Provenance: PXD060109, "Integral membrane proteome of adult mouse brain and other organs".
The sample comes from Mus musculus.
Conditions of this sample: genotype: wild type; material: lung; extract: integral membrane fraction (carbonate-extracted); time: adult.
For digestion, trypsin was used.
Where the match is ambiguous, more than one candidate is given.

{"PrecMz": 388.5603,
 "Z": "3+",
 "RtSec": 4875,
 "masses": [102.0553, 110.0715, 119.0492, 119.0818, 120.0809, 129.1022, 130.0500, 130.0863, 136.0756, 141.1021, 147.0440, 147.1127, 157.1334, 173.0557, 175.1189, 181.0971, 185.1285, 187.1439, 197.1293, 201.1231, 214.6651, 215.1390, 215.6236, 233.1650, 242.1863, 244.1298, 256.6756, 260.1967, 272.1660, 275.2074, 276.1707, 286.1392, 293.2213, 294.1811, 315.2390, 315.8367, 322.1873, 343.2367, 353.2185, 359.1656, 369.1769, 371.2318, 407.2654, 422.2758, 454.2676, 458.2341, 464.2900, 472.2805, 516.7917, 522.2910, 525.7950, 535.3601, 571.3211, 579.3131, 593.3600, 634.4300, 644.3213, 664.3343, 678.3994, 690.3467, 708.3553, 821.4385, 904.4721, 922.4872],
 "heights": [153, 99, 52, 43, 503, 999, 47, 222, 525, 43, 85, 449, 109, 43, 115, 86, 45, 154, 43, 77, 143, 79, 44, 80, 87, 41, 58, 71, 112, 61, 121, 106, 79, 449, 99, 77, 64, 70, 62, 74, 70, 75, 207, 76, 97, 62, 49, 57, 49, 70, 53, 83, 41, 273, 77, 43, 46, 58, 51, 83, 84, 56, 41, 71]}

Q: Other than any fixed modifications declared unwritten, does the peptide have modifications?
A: No reportable modification.

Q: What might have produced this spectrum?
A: LKTLEGDIFK
Match confidence: near certain

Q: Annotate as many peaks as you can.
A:
mz,ion
102.0553,imm E
120.0809,imm F
129.1022,y1-H2O
130.0863,y1-NH3
147.1127,y1
242.1863,b2
276.1707,y2-H2O
286.1392,internal GDI
294.1811,y2
315.2390,a3
343.2367,b3
407.2654,y3
516.7917,y9-H2O++
522.2910,y4
525.7950,y9++
579.3131,y5
690.3467,y6-H2O
708.3553,y6
821.4385,y7
904.4721,y8-H2O
922.4872,y8

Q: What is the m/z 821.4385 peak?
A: The peak at m/z 821.4385 is y7: the last 7 residues (LEGDIFK), charge 1+.

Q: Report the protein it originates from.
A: Leucine-rich repeat neuronal protein 4 (Lrrn4, P59383), residues 243 to 252.

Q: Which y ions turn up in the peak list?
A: y1, y2, y3, y4, y5, y6, y7, y8 and y9.